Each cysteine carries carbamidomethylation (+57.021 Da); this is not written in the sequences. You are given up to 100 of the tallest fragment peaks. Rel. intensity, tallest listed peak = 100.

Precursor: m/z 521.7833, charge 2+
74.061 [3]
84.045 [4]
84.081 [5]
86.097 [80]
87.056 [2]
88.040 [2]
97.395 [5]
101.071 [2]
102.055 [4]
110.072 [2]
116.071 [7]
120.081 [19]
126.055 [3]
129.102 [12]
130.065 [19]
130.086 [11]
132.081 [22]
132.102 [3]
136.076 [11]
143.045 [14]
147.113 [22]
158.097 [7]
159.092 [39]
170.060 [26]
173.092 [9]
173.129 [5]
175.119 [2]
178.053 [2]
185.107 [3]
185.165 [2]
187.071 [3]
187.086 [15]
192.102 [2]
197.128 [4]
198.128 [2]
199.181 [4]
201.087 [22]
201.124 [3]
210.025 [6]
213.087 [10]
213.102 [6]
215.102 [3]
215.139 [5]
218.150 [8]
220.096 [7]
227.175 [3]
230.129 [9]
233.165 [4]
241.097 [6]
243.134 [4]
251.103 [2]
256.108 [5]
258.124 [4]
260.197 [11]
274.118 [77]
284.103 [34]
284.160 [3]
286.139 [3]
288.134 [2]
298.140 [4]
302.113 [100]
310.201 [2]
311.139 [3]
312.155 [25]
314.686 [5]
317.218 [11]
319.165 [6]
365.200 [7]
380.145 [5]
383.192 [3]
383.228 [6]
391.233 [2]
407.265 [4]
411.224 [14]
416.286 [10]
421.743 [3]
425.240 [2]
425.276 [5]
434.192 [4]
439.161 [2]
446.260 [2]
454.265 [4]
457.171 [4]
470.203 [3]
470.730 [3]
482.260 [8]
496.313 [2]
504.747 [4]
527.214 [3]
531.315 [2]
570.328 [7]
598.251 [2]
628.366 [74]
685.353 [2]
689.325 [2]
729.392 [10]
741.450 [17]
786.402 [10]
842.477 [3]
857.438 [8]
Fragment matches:
- 147.11: y1 +K
- 218.15: y2 +A
- 317.22: y3 +V
- 416.29: y4 +V
- 531.32: y5 +D
- 628.37: y6 +P
- 314.69: y6²⁺
- 741.45: y7 +I
- 302.11: b2 +DW
- 129.10: y1-H2O
- 130.09: y1-NH3
- 201.12: y2-NH3
- 284.10: b2-H2O
- 88.04: a1
- 274.12: a2
- 213.09: PD internal
- 215.10: DV internal
- 312.16: PDV internal
- 411.22: PDVV internal
- 425.24: IPDV internal
- 482.26: PDVVA internal
- 84.08: imm. K-NH3
- 86.10: imm. L/I
- 159.09: imm. W
Call: DWIPDVVAK
ID confidence: 99%
Modifications: none
Molecular formula: C49H75N11O14
Explained intensity: 57%
Backbone bonds with an ion: 7 of 8
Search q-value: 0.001
From protein: methylmalonate-semialdehyde dehydrogenase (CoA acylating) (PLOB_00003751, A0ABN8Q993)
Location: 328-336
Species: Porites lobata
Order not shown by the fragments: D1-W2

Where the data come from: Sample species: Porites lobata. Reciprocal transplant experiment with lobe coral colonies from a polluted nearshore site and a less polluted offshore site, testing whether the populations are locally adapted. Fragments of three colonies per population were back- or cross-transplanted for 30 days (4 origin-by-site treatments) and the coral host proteome was compared. Conditions of this sample: material: coral fragment; extract: host S9 post-mitochondrial protein fraction, tryptic digest. Protease used: trypsin. Spectra from Q Exactive, fragmentation method HCD.